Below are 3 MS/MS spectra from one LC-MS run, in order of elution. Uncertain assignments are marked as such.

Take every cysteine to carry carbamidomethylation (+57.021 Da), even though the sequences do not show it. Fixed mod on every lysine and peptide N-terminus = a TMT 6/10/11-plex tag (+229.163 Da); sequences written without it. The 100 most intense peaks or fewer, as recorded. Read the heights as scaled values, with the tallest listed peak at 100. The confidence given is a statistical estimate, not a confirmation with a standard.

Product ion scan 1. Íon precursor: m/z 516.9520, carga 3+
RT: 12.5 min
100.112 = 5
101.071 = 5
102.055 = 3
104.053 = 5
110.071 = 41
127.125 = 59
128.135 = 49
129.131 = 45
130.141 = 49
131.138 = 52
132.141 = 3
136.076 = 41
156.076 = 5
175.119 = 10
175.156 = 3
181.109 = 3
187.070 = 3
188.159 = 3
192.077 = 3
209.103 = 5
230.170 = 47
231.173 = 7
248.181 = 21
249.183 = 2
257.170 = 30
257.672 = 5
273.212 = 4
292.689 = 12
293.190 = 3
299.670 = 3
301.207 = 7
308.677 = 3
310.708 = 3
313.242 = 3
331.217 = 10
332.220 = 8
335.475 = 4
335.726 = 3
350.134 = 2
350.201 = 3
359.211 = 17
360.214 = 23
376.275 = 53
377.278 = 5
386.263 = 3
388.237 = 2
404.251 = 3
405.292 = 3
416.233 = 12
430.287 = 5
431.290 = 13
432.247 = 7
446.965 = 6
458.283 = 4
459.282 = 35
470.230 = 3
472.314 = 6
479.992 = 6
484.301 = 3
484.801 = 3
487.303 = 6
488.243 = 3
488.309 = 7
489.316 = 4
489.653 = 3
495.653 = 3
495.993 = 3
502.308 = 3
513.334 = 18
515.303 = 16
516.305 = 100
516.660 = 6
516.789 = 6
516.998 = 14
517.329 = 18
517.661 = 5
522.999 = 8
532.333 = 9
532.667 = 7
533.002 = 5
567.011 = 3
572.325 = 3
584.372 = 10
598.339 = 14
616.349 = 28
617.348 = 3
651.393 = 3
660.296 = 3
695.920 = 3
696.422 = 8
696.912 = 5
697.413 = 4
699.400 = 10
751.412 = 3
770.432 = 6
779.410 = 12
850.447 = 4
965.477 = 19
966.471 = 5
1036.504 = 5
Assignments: y1 376.275; y2 513.334; y2(2+) 257.170; y3 584.372; y3(2+) 292.689; y4 699.400; y4(2+) 350.201; y5 770.432; b2 416.233; b3 515.303; b4 616.349; b5 779.410; b6 850.447; b7 965.477; b8 1036.504; b4-H2O 598.339; a2 388.237; a3 487.303; a5 751.412; internal-AH-CO 181.109; internal-AD 187.070; internal-AH 209.103; internal-YAD 350.134; imm(E) 102.055; imm(H) 110.071; imm(Y) 136.076; cleaved tag 230.170; reporter ion 127.125; reporter ion 128.135; reporter ion 129.131; reporter ion 130.141; reporter ion 131.138; reporter ion M+1 132.141; cleaved tag M+1 231.173; y2(2+) M+1 257.672; y3(2+) M+1 293.190; y1 M+1 377.278; b4 M+1 617.348
Matches:
1. GEVTYADAHK (secure)
Bonds covered: 8 of 9 | Residues whose order the peaks leave open: G1-E2

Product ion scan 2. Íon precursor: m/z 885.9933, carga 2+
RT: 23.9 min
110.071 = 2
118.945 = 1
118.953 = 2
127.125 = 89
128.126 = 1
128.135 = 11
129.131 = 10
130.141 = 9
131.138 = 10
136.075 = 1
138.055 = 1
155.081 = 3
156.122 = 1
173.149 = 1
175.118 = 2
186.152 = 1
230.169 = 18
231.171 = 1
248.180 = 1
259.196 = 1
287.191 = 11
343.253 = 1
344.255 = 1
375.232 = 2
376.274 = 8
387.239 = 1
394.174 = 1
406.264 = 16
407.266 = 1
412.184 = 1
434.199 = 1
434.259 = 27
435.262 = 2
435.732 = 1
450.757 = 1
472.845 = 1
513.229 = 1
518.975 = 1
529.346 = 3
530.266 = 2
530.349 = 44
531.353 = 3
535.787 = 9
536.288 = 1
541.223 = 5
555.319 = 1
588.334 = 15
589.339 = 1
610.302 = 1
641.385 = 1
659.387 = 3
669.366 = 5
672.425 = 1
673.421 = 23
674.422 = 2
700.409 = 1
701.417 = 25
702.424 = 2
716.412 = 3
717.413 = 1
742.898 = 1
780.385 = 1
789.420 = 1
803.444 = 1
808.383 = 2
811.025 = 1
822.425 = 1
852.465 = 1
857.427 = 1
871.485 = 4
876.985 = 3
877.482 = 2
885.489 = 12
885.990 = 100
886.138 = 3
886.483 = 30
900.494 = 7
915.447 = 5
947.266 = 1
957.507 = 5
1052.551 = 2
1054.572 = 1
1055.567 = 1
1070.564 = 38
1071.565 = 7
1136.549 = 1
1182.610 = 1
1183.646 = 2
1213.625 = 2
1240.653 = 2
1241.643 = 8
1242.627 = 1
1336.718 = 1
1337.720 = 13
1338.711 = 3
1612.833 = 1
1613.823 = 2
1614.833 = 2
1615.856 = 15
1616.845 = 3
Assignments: y1 376.274; y3 530.349; y4 659.387; y5 716.412; y6 803.444; y7 900.494; y9 1070.564; y9(2+) 535.787; y10 1183.646; y12 1337.720; y12(2+) 669.366; y13(2+) 742.898; b1 287.191; b2 434.259; b4 588.334; b5 701.417; b7 871.485; b9 1055.567; b11 1241.643; y4-H2O 641.385; y9-H2O 1052.551; a1 259.196; a2 406.264; a5 673.421; p-H2O(2+) 876.985; p(2+) 885.990; internal-PG 155.081; internal-P[+15.9949]GPSG 412.184; internal-P[+15.9949]GPSGE 541.223; cleaved tag 230.169; reporter ion 127.125; reporter ion 128.126; reporter ion 128.135; reporter ion 129.131; reporter ion 130.141; reporter ion 131.138; cleaved tag M+1 231.171; a2 M+1 407.266; b2 M+1 435.262; y3 M+1 531.353; y9(2+) M+1 536.288; b4 M+1 589.339; a5 M+1 674.422; b5 M+1 702.424; y5 M+1 717.413; p-H2O(2+) M+1 877.482; y9 M+1 1071.565
Matches:
1. GFPGLP[+15.9949]GPSGEPGK (favoured)

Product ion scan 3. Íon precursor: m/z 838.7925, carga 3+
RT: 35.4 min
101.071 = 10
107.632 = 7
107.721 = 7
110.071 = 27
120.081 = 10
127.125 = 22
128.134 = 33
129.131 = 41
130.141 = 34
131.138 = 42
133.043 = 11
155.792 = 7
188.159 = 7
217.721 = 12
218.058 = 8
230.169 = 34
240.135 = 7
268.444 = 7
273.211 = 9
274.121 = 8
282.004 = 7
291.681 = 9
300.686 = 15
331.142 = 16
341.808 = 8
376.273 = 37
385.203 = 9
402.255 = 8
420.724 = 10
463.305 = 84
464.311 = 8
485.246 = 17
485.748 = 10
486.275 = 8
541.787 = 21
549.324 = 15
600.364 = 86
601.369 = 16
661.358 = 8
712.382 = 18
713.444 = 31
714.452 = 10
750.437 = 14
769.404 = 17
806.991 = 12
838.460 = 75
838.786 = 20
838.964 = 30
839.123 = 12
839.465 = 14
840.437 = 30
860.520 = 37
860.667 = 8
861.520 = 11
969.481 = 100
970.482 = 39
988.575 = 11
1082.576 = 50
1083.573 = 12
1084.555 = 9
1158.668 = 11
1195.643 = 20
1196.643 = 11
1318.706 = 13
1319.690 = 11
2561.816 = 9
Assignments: y1 376.273; y2 463.305; y3 600.364; y3(2+) 300.686; y4 713.444; y5 860.520; y6 988.575; y8 1158.668; y9 1318.706; b2 402.255; b3 549.324; b4 712.382; b5 769.404; b6 840.437; b7 969.481; b8 1082.576; b9 1195.643; y3-H2O(2+) 291.681; y6-NH3(2+) 486.275; a1 273.211; p(3+) 838.460; internal-CG 218.058; internal-LC 274.121; internal-LCG 331.142; internal-FLHS 485.246; imm(Q) 101.071; imm(H) 110.071; imm(F) 120.081; imm(C(cam)) 133.043; cleaved tag 230.169; reporter ion 127.125; reporter ion 128.134; reporter ion 129.131; reporter ion 130.141; reporter ion 131.138; y2 M+1 464.311; y3 M+1 601.369; y4 M+1 714.452; y5 M+1 861.520; b7 M+1 970.482; b8 M+1 1083.573; b9 M+1 1196.643
Matches:
1. ATFYGAEILCGLQFLHSK selected as M+1 (secure)
Bonds covered: 15 of 17 | Residues whose order the peaks leave open: A1-T2, G11-L12

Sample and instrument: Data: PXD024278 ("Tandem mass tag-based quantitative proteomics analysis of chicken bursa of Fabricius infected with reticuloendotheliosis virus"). This one is from Gallus gallus. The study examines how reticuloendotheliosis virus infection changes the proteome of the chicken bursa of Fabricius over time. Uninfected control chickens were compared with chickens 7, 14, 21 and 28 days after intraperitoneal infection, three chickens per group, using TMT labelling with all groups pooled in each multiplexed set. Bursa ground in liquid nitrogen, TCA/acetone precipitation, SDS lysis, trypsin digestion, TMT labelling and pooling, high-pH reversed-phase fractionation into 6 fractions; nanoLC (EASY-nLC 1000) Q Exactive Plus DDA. Experimental condition: strain: specific-pathogen-free chicken; material: bursa of Fabricius; fraction: 5. The digesting enzyme was trypsin. The mass spectrometer used was Q Exactive Plus, with HCD as the fragmentation method.